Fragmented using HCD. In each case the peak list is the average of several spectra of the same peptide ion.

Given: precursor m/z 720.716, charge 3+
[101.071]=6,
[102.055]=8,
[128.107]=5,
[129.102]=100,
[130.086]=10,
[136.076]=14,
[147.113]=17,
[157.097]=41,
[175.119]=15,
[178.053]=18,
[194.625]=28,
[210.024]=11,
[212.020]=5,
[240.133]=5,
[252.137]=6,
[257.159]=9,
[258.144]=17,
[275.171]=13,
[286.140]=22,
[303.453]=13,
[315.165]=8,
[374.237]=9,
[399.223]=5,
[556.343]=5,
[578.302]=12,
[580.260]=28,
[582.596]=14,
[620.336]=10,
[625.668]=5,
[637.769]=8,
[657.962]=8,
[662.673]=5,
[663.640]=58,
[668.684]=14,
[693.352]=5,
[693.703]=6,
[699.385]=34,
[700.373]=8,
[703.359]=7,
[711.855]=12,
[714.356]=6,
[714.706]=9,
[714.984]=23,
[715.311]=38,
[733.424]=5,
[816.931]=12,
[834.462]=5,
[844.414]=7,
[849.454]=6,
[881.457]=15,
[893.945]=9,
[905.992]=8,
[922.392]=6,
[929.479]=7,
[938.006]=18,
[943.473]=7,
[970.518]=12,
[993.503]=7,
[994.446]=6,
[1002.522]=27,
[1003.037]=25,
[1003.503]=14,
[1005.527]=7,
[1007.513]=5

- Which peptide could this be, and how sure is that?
  GVELEIRKDDGNTIM[Oxidation]VVQK, near certain

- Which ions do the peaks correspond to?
  147.113 y1, 275.171 y2, 374.237 y3, 620.336 y5, 733.424 y6, 834.462 y7, 1005.527 y9, 816.931 y14^2+, 881.457 y15^2+, 938.006 y16^2+, 625.668 y16^3+, 1002.522 y17^2+, 668.684 y17^3+, 157.097 b2, 286.140 b3, 399.223 b4, 578.302 b10^2+, 714.356 b13^2+, 844.414 b15^2+, 893.945 b16^2+, 943.473 b17^2+, 1007.513 b18^2+, 130.086 y1-NH3, 257.159 y2-H2O, 556.343 y5-CH4SO, 849.454 y15-CH4SO^2+, 905.992 y16-CH4SO^2+, 929.479 y16-NH3^2+, 970.518 y17-CH4SO^2+, 993.503 y17-H2O^2+, 129.102 a2, 258.144 a3, 699.385 parent-CH4SO^3+, 714.706 parent-H2O^3+, 101.071 imm Q, 102.055 imm E, 1003.037 y17^2+ isotope